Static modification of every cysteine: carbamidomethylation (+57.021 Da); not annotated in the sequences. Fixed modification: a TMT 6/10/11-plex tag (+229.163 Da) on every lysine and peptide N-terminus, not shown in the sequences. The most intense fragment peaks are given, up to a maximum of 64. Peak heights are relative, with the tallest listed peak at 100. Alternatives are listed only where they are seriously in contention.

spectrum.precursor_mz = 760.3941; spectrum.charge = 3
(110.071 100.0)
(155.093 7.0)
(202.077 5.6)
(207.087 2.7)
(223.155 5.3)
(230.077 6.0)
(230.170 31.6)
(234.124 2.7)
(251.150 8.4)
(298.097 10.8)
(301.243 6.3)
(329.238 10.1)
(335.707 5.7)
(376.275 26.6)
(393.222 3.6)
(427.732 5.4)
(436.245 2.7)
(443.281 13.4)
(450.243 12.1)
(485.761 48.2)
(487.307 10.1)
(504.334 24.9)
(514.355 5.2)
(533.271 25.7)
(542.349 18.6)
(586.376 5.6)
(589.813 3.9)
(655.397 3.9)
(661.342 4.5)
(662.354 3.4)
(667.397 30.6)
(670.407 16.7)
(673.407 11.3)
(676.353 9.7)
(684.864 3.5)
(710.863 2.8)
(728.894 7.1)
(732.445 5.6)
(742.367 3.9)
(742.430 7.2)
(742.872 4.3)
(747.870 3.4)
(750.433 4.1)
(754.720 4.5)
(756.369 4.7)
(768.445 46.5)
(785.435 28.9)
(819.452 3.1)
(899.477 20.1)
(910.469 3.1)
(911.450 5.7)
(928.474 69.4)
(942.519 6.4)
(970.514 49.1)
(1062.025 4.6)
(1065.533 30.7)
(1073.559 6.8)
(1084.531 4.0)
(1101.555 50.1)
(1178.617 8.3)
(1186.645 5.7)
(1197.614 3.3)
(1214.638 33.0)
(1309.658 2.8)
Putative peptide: VNVQDNAMLHCTYQK
Estimated probability: 0.99
Monoisotopic mass: 2278.1604 Da | Precursor mass error: +0.0 ppm | Bonds covered: 14 of 14 | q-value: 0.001 | Measured neutral mass: 2278.160 Da | Residues whose order the peaks leave open: none
Fragment annotation: 110.071 (imm(H)); 223.155 (int(LH-CO)); 230.077 (int(DN)); 230.170 (cleaved tag); 251.150 (int(LH)); 298.097 (int(HC)); 301.243 (a_1); 329.238 (b_1); 376.275 (y_1); 443.281 (b_2); 487.307 (y_2-NH3); 504.334 (y_2); 514.355 (a_3); 533.271 (y_6²⁺); 542.349 (b_3); 589.813 (y_7²⁺); 667.397 (y_3); 670.407 (b_4); 676.353 (b_10²⁺); 747.870 (y_10²⁺); 750.433 (y_4-H2O); 754.720 (p-NH3³⁺); 756.369 (b_11²⁺); 768.445 (y_4); 785.435 (b_5); 899.477 (b_6); 910.469 (y_5-H2O); 911.450 (y_5-NH3); 928.474 (y_5); 942.519 (a_7); 970.514 (b_7); 1065.533 (y_6); 1073.559 (a_8); 1084.531 (b_8-NH3); 1101.555 (b_8); 1178.617 (y_7); 1186.645 (a_9); 1197.614 (b_9-NH3); 1214.638 (b_9); 1309.658 (y_8)

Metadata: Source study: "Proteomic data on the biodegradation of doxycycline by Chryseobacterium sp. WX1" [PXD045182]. The sample comes from Chryseobacterium sp. P567. Proteins were subjected to digestion with trypsin. Data were collected with HCD fragmentation on Orbitrap Exploris 480.